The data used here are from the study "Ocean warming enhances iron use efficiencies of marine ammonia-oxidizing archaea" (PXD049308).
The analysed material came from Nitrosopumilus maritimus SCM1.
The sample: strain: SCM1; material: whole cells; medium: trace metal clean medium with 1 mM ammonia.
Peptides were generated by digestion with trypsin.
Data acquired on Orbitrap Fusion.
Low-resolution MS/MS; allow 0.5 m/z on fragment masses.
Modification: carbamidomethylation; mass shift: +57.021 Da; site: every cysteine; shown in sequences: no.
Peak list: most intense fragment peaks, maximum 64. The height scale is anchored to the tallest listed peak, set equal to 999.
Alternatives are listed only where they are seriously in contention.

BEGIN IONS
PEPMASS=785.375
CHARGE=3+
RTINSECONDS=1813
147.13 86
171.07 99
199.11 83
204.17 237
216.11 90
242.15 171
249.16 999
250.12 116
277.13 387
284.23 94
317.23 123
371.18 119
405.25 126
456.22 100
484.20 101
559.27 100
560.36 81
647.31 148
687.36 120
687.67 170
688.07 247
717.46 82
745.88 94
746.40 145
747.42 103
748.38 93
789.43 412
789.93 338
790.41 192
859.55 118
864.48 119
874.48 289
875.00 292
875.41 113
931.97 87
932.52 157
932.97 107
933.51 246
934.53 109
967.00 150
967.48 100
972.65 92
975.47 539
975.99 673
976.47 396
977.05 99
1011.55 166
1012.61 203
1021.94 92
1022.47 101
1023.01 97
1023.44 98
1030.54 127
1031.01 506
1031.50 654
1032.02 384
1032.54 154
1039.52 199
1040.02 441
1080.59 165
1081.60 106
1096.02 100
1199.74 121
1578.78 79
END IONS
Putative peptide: YLQSDGISGTDHFWNNTTLGK - very strong
Chemical formula: C104H152N28O35
Calculated monoisotopic mass: 2353.0975 Da
Cleavages seen: 13 of 20
Observed mass: 2353.103 Da
Order not shown by the fragments: Y1-L2, G6-I7, D11-H12, W14-T18
Peak assignments: {"147.13": "y1", "204.17": "y2", "249.16": "a2", "277.13": "b2", "317.23": "y3", "405.25": "b3", "647.31": "b6-NH3", "717.46": "y12 2+", "745.88": "y13 2+", "789.43": "y14 2+", "864.48": "b8", "874.48": "y16 2+", "931.97": "y17 2+", "933.51": "y8", "934.53": "y8 13C", "975.47": "y18 2+", "1022.47": "b10", "1030.54": "y19-H2O 2+", "1039.52": "y19 2+", "1080.59": "y9", "1081.60": "y9 13C"}